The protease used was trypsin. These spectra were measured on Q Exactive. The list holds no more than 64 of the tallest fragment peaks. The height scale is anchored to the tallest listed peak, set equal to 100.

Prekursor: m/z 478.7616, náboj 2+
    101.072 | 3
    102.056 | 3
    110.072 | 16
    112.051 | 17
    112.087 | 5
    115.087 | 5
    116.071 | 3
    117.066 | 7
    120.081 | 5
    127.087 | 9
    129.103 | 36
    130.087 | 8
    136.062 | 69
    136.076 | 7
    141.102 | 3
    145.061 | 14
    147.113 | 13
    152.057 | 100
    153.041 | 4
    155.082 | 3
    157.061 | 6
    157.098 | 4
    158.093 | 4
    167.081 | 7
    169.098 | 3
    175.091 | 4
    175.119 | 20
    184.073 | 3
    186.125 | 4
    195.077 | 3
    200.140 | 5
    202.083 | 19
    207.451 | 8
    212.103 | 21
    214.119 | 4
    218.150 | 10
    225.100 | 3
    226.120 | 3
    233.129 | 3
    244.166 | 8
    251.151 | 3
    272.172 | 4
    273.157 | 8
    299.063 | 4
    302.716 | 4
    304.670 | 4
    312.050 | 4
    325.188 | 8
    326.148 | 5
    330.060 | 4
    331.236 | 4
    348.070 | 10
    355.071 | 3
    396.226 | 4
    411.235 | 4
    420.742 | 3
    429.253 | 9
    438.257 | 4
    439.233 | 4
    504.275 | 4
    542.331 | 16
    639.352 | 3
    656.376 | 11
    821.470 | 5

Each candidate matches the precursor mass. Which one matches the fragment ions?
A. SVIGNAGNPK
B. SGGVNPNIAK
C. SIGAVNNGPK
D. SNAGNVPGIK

B.

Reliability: confident, 99%
Peak labels:
y1-H2O 129.103
b3 202.083
y5 542.331
b2 145.061
y1 147.113
y6 656.376
y2 218.150
y1-NH3 130.087
a2 117.066
y2-H2O 200.140
y3 331.236
y6-NH3 639.352
b3-H2O 184.073